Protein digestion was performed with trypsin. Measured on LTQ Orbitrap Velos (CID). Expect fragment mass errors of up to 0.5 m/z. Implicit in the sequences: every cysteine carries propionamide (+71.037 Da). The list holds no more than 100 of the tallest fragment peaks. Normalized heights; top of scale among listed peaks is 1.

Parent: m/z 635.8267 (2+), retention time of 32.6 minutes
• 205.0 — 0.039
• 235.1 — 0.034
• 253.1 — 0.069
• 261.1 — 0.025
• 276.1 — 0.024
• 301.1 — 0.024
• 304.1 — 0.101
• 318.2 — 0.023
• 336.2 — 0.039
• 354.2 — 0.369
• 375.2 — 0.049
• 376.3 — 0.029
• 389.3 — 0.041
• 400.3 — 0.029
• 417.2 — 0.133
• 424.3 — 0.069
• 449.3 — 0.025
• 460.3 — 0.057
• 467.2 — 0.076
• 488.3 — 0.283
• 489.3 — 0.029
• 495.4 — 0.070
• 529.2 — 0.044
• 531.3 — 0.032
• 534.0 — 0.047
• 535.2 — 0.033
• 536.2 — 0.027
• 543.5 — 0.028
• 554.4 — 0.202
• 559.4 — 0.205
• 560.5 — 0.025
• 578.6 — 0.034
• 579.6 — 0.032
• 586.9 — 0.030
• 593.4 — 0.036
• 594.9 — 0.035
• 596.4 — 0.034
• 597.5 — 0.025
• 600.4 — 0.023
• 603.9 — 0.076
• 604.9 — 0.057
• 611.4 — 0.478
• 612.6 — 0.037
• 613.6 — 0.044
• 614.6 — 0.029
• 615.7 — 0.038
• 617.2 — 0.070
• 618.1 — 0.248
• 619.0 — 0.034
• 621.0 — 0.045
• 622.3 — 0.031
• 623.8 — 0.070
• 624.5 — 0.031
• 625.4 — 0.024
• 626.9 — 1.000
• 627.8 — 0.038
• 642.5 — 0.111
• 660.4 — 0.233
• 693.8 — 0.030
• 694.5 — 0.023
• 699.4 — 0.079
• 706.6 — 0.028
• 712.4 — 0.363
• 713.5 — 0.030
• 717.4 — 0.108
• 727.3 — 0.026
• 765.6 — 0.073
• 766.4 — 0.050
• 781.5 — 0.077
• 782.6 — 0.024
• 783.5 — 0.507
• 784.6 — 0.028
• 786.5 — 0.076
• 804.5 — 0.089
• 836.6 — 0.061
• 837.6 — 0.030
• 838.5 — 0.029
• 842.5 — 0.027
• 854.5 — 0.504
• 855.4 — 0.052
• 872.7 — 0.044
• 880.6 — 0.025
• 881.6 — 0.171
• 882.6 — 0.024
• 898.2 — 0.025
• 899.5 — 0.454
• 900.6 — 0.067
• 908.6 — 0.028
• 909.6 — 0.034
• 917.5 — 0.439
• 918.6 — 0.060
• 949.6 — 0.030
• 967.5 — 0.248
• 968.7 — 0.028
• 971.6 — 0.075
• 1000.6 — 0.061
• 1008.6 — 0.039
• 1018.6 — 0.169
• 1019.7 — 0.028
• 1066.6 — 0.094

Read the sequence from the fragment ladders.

Precursor m/z 635.8267 at 2+ works out to 1269.639 Da neutral mass.

Stepping through the y ions from the C-terminus, beginning from water plus a proton (19.018):
y2 253.1: +234.1 = possibly A + Y, or F + S, or H + P, or M(+15.99) + S (order not shown)
y3 354.2: +101.1 = T
y4 467.2: +113.0 = L/I
y5 554.4: +87.2 = S
y6 611.4: +57.0 = G
y7 712.4: +101.0 = T
y8 783.5: +71.1 = A
y9 854.5: +71.0 = A
y10 967.5: +113.0 = L/I
y11 1066.6: +99.1 = V
End of the y ladder to MH+: 204.0 = possibly F + G, or G + M(+15.99) (order not shown)

b series, N-terminal end first, starting from the mass of a proton (1.007):
b2 205.0: +204.0 = possibly F + G, or G + M(+15.99) (order not shown)
b3 304.1: +99.1 = V
b4 417.2: +113.1 = L/I
b5 488.3: +71.1 = A
b6 559.4: +71.1 = A
b7 660.4: +101.0 = T
b8 717.4: +57.0 = G
b9 804.5: +87.1 = S
b10 917.5: +113.0 = L/I
b11 1018.6: +101.1 = T
The whole peptide (MH+ - H2O) lies 234.0 above the last b ion, matching possibly A + Y, or F + S, or H + P, or M(+15.99) + S (order not shown)

These steps get as far as <204.0>VLAATGSLT<234.1>, leaving the gaps open. I and L are not distinguished.

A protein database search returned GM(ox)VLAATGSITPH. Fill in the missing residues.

204.0: GM(ox), 204.057 by calculation
234.1: PH, 234.112 by calculation
The peptide's calculated mass is 1269.639 Da.

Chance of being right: 99%
Fragment annotation:
precursor-H2O^2: 626.9
y8: 783.5
y9: 854.5
y6: 611.4
b10-H2O: 899.5
b10: 917.5
y3: 354.2
y7: 712.4
b5: 488.3
y10: 967.5
b7: 660.4
b6: 559.4
y5: 554.4
b11: 1018.6
b4: 417.2
b7-H2O: 642.5
b8: 717.4
b3: 304.1
y11: 1066.6
b9: 804.5
b8-H2O: 699.4
y4: 467.2
b9-H2O: 786.5
y2: 253.1
b10-H2O 13C: 900.6
b11-H2O: 1000.6
b10 13C: 918.6
a5: 460.3
y9 13C: 855.4
a4: 389.3
y3-H2O: 336.2
b2: 205.0
y6 13C: 612.6
y6-H2O: 593.4
y2-H2O: 235.1
y10-H2O: 949.6
y7 13C: 713.5
b5 13C: 489.3
y8 13C: 784.6
b11 13C: 1019.7
y10 13C: 968.7
b6 13C: 560.5
y4-H2O: 449.3
a3: 276.1